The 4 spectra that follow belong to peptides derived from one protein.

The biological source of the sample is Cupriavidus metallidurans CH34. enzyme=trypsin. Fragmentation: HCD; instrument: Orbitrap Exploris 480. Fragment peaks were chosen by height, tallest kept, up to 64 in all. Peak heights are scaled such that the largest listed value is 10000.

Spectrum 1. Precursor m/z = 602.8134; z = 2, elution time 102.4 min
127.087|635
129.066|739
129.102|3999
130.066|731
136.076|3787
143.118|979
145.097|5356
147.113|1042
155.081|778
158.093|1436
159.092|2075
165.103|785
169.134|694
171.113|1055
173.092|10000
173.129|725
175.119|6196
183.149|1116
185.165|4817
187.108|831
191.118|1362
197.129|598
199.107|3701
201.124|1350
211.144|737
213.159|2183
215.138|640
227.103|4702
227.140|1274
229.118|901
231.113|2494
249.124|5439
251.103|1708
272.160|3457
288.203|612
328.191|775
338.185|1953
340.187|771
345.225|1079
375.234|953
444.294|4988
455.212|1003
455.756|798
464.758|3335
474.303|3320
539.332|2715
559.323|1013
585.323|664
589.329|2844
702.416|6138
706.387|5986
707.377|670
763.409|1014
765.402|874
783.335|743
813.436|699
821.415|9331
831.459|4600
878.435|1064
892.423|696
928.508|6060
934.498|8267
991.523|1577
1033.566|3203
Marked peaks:
175.119	y1 +R
288.203	y2 +L
375.234	y3 +S
474.303	y4 +V
589.329	y5 +D
702.416	y6 +L
831.459	y7 +E
928.508	y8 +P
464.758	y8++
158.093	y1-NH3
455.756	y8-H2O++
249.124	a2
340.187	internal PEL
455.212	internal PELD
Assignment: EFPELDVSLR, probability 99%
Probable second peptide in the scan: TAVIDFDVGLR [z=2] - b2 173.092, b3 272.160, y3 345.225, y4 444.294, y5 559.323, y6 706.387, y7 821.415, y8 934.498, y9 1033.566

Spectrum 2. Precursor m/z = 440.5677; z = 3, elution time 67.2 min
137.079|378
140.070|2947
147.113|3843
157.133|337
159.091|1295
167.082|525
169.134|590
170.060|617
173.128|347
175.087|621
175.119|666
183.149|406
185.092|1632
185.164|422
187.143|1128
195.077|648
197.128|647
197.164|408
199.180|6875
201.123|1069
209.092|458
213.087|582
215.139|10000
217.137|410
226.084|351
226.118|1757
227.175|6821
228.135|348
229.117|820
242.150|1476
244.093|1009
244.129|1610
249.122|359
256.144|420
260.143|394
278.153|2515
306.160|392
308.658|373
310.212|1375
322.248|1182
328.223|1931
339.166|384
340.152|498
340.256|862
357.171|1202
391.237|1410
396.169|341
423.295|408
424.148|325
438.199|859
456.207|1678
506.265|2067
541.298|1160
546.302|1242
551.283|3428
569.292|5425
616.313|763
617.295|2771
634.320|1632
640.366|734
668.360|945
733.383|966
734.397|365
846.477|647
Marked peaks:
147.113	y1 +K
278.153	y2 +M
391.237	y3 +L
506.265	y4 +D
634.320	y5 +Q
733.383	y6 +V
846.477	y7 +L
260.143	y2-H2O
616.313	y5-H2O
617.295	y5-NH3
308.658	y5-H2O++
213.087	b2-H2O
456.207	b4-H2O
569.292	b5-H2O
668.360	b6-H2O
Assignment: ETDKLVQDLMK, probability 99%

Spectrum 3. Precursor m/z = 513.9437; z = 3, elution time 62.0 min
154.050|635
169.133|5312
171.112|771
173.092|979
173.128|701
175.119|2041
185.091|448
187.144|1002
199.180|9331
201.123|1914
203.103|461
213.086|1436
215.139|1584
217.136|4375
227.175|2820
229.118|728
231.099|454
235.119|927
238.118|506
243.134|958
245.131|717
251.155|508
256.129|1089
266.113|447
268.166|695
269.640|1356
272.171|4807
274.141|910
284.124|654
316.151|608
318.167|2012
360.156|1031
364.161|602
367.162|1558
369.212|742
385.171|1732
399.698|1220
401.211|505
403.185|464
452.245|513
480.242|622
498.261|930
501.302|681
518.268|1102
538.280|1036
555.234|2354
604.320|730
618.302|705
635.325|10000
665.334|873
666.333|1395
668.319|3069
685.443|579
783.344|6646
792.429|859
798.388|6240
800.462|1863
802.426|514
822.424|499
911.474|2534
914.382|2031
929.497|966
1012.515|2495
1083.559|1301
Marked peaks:
175.119	y1 +R
272.171	y2 +P
401.211	y3 +E
269.640	y4++ +H
635.325	y5 +P
318.167	y5++
798.388	y6 +Y
399.698	y6++
911.474	y7 +I
1012.515	y8 +T
1083.559	y9 +A
227.175	b2 +LL
618.302	y5-NH3
199.180	a2
173.092	internal TA
187.144	internal TI-CO
203.103	internal ET-CO
213.086	internal ET-H2O
215.139	internal TI
231.099	internal ET
235.119	internal PH
243.134	internal LE
256.129	internal TAT-H2O
274.141	internal TAT
364.161	internal PHE
403.185	internal ETAT
Assignment: LLETATIYPHEPR, probability 99%

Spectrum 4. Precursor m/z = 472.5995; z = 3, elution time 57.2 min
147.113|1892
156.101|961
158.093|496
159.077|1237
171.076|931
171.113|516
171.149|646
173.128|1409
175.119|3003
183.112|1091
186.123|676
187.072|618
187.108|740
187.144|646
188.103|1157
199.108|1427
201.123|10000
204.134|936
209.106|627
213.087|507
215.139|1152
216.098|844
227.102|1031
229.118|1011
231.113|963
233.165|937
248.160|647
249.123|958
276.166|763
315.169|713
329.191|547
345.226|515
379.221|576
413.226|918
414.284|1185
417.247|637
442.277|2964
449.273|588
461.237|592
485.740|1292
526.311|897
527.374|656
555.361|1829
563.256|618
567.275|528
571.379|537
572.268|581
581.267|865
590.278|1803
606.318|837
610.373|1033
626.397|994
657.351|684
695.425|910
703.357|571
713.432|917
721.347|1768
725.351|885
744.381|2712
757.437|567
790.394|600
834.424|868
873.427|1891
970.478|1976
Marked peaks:
147.113	y1 +K
204.134	y2 +G
461.237	y4 +EQ
590.278	y5 +E
703.357	y6 +I
790.394	y7 +S
329.191	b3 +RAT
442.277	b4 +I
555.361	b5 +L
626.397	b6 +A
713.432	b7 +S
186.123	y2-H2O
187.108	y2-NH3
315.169	y3-NH3
572.268	y5-H2O
695.425	b7-H2O
414.284	a4
Assignment: RATILASIEEQGK, probability 99%

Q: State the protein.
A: RNA-binding transcription accessory protein (yhgF, Q1LP08).

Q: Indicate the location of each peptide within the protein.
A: RATILASIEEQGK (76-88), LLETATIYPHEPR (361-373), ETDKLVQDLMK (405-415), EFPELDVSLR (444-453).

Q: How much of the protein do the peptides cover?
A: Coverage = 47/787 residues = 6%.